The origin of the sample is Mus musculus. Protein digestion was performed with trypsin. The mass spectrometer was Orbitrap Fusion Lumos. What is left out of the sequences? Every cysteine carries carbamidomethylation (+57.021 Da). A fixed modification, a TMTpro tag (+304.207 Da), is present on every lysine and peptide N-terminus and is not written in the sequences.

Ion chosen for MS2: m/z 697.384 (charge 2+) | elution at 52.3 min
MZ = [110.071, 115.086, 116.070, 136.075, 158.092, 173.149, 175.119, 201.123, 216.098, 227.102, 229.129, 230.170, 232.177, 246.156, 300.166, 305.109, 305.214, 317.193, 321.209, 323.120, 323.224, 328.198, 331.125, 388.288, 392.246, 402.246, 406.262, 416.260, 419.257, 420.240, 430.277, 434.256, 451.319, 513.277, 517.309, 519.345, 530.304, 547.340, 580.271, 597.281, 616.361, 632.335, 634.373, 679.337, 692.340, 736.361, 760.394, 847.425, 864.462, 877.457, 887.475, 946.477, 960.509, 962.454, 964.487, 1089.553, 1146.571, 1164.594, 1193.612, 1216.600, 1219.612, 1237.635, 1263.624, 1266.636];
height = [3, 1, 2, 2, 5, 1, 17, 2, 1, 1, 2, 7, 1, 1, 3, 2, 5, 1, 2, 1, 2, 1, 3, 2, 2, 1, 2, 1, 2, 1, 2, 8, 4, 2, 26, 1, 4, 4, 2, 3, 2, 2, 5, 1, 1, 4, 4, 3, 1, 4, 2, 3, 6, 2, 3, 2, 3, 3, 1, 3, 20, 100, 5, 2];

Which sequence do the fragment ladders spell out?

The precursor, m/z 697.384 with charge state 2+, has neutral mass 1392.753 Da.

y series, read from the C-terminus, starting from water plus a proton (19.018):
y1 175.119: +156.101 = R
y2 246.156: +71.037 = A
y3 317.193: +71.037 = A
y4 430.277: +113.084 = L/I
y5 517.309: +87.032 = S
y6 632.335: +115.026 = D
y7 760.394: +128.059 = Q
y8 847.425: +87.031 = S
y9 960.509: +113.084 = L/I
Step from the last y ion to MH+: 433.25 = E with the terminal +304.21

From the N-terminus, the b series, with one proton (1.007) as its origin:
b1 434.256: +433.249 = E with the terminal +304.21
b2 547.340: +113.084 = L/I
b3 634.373: +87.033 = S
b5 877.457: +243.084 = a gap that could be D + Q, or E + N, or G + W
b6 964.487: +87.030 = S

The matched sequence, EISQDSLAAR, has a theoretical mass of 1392.753 Da. Telling L from I takes more than these masses.

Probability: 99%
Assigned peaks:
175.119 → y1
246.156 → y2
317.193 → y3
430.277 → y4
517.309 → y5
632.335 → y6
760.394 → y7
847.425 → y8
960.509 → y9
434.256 → b1
547.340 → b2
634.373 → b3
877.457 → b5
964.487 → b6
158.092 → y1-NH3
229.129 → y2-NH3
300.166 → y3-NH3
616.361 → b3-H2O
946.477 → b6-H2O
406.262 → a1
519.345 → a2
331.125 → internal SQD
305.214 → whole tag